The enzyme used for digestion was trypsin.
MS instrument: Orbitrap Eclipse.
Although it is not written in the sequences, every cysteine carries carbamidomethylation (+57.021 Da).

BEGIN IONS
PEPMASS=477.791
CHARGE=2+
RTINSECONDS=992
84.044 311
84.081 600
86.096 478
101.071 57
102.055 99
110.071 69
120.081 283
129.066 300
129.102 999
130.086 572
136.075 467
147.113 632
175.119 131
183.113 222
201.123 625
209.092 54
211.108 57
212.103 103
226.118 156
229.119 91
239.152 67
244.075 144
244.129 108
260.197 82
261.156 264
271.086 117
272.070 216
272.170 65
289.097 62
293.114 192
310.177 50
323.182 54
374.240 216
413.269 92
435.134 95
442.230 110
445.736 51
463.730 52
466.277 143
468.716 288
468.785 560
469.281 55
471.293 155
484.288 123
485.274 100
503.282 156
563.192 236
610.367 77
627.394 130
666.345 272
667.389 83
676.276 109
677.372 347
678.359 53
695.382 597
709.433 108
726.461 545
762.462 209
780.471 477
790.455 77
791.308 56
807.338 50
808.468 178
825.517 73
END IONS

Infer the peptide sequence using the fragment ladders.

The neutral mass of the precursor (m/z 477.791, 2+) is 953.567 Da.

In the y series, reading runs from the C-terminus and begins at water plus a proton (19.018):
y1 147.113: +128.095 = K
y2 260.197: +113.084 = L/I
y3 374.240: +114.043 = N
y4 471.293: +97.053 = P
y5 627.394: +156.101 = R
y6 726.461: +99.067 = V
The whole peptide (MH+) lies 228.11 above the last y ion, matching a mass that would fit D + L/I, or E + V

b series, N-terminal end first, starting from the mass of a proton (1.007):
b2 229.119: +228.112 = a mass that would fit D + L/I, or E + V, or M + P
b4 484.288: +255.169 = a mass that would fit R + V
b6 695.382: +211.094 = a mass that would fit N + P
b7 808.468: +113.086 = L/I
Gap from the last b ion to MH+ - H2O: 128.10 = K

Reading, N- to C-terminus: <gap 228.112>VRPNLK (unresolved stretches are given as masses). I and L are not distinguished.

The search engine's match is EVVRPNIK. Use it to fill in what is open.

EV accounts for the 228.112 gap (calc. 228.111).
Calculated mass 953.566 Da; observed 953.567 Da.

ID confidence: high
Annotated peaks:
129.10 y1-18
147.11 y1
201.12 a2
84.08 immonium K-17
695.38 b6
130.09 y1-17
468.79 precursor-18(2+)
726.46 y6
86.10 immonium L/I
780.47 a7
677.37 b6-18
84.04 immonium E-18
374.24 y3
808.47 b7
471.29 y4
466.28 b4-18
627.39 y5
484.29 b4
709.43 y6-17
212.10 internal PN
102.06 a1
413.27 y7(2+)
229.12 b2
667.39 a6
260.20 y2
610.37 y5-17
790.46 b7-18
211.11 b2-18
469.28 precursor-17(2+)
678.36 b6-17
310.18 b3-18